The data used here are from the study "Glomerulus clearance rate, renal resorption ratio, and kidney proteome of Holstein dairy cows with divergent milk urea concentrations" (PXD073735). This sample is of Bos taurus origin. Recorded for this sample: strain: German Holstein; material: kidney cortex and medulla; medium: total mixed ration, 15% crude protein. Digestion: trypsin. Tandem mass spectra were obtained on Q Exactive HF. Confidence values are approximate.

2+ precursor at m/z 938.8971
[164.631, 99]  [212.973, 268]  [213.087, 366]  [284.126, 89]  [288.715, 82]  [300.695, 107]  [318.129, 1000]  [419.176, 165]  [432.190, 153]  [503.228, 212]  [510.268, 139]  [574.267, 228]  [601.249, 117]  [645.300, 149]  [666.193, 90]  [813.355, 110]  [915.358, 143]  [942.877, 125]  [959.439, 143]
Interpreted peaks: 213.087 DP internal | 318.129 y3 | 419.176 y4 | 432.190 b5 | 503.228 b6 | 510.268 b7-CH4SO | 574.267 b7 | 601.249 PADSET internal | 645.300 b8
Sequence: AAAM[+15.9949]AAAAAQDPADSETPDS [0.90]
Theoretical neutral mass: 1875.7793 Da
Backbone bonds with an ion: 6 of 19
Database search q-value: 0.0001
Protein's organism: Bos taurus
Order taken from the database: A1-A5, A9-E16, P18-S20